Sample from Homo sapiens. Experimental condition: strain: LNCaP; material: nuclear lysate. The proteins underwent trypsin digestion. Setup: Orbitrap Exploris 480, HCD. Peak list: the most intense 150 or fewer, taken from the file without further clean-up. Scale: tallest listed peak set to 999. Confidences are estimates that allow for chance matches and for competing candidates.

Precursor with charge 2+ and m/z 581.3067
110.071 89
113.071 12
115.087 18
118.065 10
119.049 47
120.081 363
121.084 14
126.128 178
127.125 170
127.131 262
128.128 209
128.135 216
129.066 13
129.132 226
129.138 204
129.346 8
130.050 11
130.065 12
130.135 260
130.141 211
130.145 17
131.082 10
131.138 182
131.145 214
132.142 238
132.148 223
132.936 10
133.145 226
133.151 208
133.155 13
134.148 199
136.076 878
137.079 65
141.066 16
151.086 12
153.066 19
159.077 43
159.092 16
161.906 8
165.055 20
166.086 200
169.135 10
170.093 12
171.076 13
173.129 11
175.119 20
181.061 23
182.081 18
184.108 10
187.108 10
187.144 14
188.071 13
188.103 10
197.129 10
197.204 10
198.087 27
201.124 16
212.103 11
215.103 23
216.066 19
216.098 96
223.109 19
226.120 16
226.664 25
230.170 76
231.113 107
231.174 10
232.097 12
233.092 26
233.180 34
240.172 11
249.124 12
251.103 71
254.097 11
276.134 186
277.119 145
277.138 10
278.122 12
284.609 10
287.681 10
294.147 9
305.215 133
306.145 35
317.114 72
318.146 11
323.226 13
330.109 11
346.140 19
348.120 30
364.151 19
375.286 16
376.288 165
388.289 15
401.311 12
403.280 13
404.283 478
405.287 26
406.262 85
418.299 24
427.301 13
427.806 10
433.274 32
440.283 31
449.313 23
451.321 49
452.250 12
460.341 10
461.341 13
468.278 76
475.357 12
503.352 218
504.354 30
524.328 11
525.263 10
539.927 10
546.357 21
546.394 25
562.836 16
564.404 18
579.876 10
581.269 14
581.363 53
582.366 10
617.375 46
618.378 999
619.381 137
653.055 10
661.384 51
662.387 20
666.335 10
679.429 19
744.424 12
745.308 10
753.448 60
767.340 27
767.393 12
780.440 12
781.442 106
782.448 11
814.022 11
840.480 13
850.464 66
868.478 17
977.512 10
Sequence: [+304.2071]-VVDYSQF
Posterior probability: 0.95
Mods: a TMTpro tag on the N-terminus; Formula: C48[13C]7H81N9[15N]2O16; Cleavages seen: 6 of 6; Source protein: Nuclear ubiquitous casein and cyclin-dependent kinase substrate 1 (NUCKS1, Q9H1E3); Protein positions: 10-16; Specificity: one end was not made by the enzyme; Order taken from the database: none
Peak annotations:
Imm-F	120.081
Imm-F isotope	121.084
reporter ion	126.128
reporter ion	127.125
reporter ion	127.131
reporter ion	128.128
reporter ion	128.135
reporter ion	129.132
reporter ion	129.138
reporter ion	130.135
reporter ion	130.141
reporter ion	130.145
reporter ion	131.138
reporter ion	131.145
reporter ion	132.142
reporter ion	132.148
reporter ion	133.145
reporter ion	133.151
reporter ion	133.155
reporter ion	134.148
Imm-Y	136.076
Imm-Y isotope	137.079
y1	166.086
int(VD-CO)	187.108
int(SQ-CO)	188.103
int(SQ-H2O)	198.087
int(VD)	215.103
int(SQ)	216.098
int(YS-CO)	223.109
int(YS-H2O)	233.092
int(YS)	251.103
y2-H2O	276.134
y2-NH3	277.119
y2-H2O isotope	277.138
y2-NH3 isotope	278.122
y2	294.147
whole tag	305.215
y3-NH3	364.151
a1	376.288
b1	404.283
b1 isotope	405.287
a2	475.357
b2	503.352
b2 isotope	504.354
b3	618.378
b3 isotope	619.381
a4	753.448
b4	781.442
b4 isotope	782.448
a5	840.480
b5-H2O	850.464
b5	868.478